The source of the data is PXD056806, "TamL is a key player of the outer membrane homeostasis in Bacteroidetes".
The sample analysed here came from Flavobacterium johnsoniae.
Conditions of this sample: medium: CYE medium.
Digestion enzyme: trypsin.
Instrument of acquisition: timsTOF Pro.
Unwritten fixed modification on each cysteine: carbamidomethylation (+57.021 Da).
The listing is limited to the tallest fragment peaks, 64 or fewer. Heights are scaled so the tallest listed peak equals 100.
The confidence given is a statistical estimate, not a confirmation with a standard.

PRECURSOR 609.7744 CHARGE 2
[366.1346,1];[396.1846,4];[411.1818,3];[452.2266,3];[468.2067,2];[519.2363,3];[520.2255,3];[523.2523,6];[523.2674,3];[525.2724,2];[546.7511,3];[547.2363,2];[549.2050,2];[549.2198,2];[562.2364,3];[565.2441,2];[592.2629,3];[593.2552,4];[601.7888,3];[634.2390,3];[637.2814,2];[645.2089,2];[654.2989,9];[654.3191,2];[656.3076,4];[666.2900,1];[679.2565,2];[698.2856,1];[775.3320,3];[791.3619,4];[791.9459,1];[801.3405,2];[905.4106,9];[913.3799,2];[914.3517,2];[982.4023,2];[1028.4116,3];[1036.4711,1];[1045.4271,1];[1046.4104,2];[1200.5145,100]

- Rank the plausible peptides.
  {"QGQNHMAYNR": "99%"}

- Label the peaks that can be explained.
  * 452.2266 = y3 +YNR
* 523.2674 = y4 +A
* 654.2989 = y5 +M
* 791.3619 = y6 +H
* 396.1846 = y6++
* 905.4106 = y7 +N
* 565.2441 = b5
* 637.2814 = y5-NH3
* 547.2363 = b5-H2O
* 679.2565 = b6-NH3
* 913.3799 = b8-NH3

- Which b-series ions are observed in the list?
  b5.